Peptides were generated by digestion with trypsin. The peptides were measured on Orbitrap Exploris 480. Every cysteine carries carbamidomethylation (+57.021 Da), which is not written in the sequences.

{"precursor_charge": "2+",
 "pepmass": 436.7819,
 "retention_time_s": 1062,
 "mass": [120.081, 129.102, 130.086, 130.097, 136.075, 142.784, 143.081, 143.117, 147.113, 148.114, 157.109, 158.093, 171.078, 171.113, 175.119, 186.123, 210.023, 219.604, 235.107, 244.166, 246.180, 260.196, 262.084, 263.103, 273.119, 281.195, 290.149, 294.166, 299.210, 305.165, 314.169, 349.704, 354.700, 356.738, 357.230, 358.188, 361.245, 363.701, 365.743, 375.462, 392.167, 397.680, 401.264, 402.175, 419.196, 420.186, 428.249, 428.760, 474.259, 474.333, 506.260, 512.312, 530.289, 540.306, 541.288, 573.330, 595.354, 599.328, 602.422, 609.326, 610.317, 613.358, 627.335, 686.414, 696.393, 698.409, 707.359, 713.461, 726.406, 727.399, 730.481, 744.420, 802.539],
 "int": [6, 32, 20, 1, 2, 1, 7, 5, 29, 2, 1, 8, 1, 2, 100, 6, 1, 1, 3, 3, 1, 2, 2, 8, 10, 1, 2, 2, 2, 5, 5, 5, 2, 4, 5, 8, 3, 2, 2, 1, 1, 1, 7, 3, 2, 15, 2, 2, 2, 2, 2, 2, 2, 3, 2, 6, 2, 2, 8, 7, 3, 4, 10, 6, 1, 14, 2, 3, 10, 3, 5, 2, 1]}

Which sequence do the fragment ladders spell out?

Converting the precursor at m/z 436.7819 (2+) to neutral mass gives 871.549 Da.

y ions in order from the C-terminus, measured from water plus a proton (19.018):
y1 147.113: +128.095 = K
y2 260.196: +113.083 = L/I
y3 361.245: +101.049 = T
y4 474.333: +113.088 = L/I
y5 602.422: +128.089 = K
y6 730.481: +128.059 = Q
Difference between MH+ and the last y ion: 142.08 = possibly A + A

What the steps support is [142.08 Da]QKLTLK; they leave the rest open. Read L as L or I.

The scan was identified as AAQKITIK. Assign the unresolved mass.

AA weighs 142.074, for the gap of 142.08.
Calculated mass 871.549 Da; observed 871.549 Da.

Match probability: 99%
Interpreted peaks:
mz,ion
129.102,y1-H2O
130.086,y1-NH3
143.081,b2
147.113,y1
148.114,y1 M+1
260.196,y2
356.738,y6-H2O^2
357.230,y6-NH3^2
361.245,y3
365.743,y6^2
401.264,y7^2
474.333,y4
595.354,b6-H2O
602.422,y5
713.461,y6-NH3
730.481,y6